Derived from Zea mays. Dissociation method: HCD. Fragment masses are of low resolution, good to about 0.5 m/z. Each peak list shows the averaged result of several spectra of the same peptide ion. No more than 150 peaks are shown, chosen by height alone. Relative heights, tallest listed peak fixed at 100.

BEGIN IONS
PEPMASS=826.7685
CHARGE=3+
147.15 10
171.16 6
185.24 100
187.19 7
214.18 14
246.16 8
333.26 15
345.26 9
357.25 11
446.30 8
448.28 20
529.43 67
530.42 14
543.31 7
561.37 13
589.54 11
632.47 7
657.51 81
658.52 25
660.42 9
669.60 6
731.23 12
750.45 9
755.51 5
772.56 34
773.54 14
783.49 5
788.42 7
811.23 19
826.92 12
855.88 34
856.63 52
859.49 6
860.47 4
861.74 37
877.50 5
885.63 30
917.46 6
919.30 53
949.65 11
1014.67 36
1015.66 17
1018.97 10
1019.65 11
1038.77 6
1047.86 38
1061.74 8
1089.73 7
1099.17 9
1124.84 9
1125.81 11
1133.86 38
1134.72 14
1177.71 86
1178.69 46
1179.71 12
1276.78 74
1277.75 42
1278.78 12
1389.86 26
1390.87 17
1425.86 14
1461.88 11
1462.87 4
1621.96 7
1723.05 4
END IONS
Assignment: LVATGSLDTC[+57.0215]AIVYEIDKPVASR
Reliability: 99%
Chemical formula: C108H180N28O36S | Calculated mass: 2477.2836 Da | Intensity explained: 71% | Backbone bonds with an ion: 15 of 22
Matched peaks:
333.26,y3+
657.51,y6+
772.56,y7+
885.63,y8+
1014.67,y9+
1177.71,y10+
589.54,y10++
1276.78,y11+
1389.86,y12+
731.23,y13++
811.23,y14++
861.74,y15++
919.30,y16++
1018.97,y18++
1047.86,y19++
1133.86,y21++
755.51,y7-NH3+
1038.77,y19-H2O++
1124.84,y21-H2O++
788.42,b15-H2O++
185.24,a2+
357.25,a4+
529.43,y5+ or b6+
750.45,y21-H2O+++ or y21-NH3+++
658.52,y6+ iso1
773.54,y7+ iso1
1015.66,y9+ iso1
1178.69,y10+ iso1
1277.75,y11+ iso1
1390.87,y12+ iso1